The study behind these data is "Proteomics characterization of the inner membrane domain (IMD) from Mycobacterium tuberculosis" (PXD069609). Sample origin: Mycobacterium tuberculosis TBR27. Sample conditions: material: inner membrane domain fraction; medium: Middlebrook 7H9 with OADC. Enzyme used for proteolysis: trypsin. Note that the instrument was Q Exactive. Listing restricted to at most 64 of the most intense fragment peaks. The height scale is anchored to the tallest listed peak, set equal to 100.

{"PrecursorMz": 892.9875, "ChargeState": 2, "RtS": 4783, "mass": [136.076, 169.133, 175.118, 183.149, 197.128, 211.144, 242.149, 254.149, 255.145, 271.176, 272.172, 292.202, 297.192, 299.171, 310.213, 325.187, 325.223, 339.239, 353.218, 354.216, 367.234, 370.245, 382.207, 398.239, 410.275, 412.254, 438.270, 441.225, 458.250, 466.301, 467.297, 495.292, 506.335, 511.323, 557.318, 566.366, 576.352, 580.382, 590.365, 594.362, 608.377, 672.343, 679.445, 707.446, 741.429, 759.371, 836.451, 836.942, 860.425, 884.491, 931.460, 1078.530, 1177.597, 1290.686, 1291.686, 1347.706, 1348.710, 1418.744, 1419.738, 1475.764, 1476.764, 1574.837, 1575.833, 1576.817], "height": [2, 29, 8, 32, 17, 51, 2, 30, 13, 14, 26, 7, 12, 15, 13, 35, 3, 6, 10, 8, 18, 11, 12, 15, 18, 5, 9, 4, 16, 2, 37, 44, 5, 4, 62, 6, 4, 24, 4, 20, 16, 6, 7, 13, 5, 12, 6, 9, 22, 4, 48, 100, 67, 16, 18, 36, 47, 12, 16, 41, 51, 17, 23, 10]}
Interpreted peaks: 175.118 is y1 +R, 272.172 is y2 +P, 458.250 is y3 +W, 557.318 is y4 +V, 672.343 is y5 +D, 759.371 is y6 +S, 860.425 is y7 +T, 931.460 is y8 +A, 1078.530 is y9 +F, 1177.597 is y10 +V, 1290.686 is y11 +L, 1347.706 is y12 +G, 1418.744 is y13 +A, 1475.764 is y14 +G, 1574.837 is y15 +V, 836.451 is y16 2+ +P, 211.144 is b2 +LP, 310.213 is b3 +V, 367.234 is b4 +G, 438.270 is b5 +A, 495.292 is b6 +G, 608.377 is b7 +L, 707.446 is b8 +V, 255.145 is y2-NH3, 441.225 is y3-NH3, 292.202 is b3-H2O, 590.365 is b7-H2O, 183.149 is a2, 339.239 is a4, 410.275 is a5, 467.297 is a6, 580.382 is a7, 679.445 is a8, 169.133 is int(PV-CO), 197.128 is int(PV), 242.149 is int(AGL), 254.149 is int(PVG), 299.171 is int(GAGL), 325.187 is int(PVGA), 382.207 is int(PVGAG), 836.942 is y16 2+ isotope, 1291.686 is y11 isotope, 1348.710 is y12 isotope, 1419.738 is y13 isotope, 1476.764 is y14 isotope, 1575.833 is y15 isotope, 1576.817 is y15 2nd isotope
What it could be:
1. LPVGAGLVFATSDVWPR [0.99]
Modifications: none
Monoisotopic mass: 1783.9621 Da
Precursor error: -0.9 ppm
Matched intensity: 90%
Bonds covered: 16 of 16
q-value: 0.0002
Precursor neutral mass: 1783.960 Da
Stretches of unproven order: none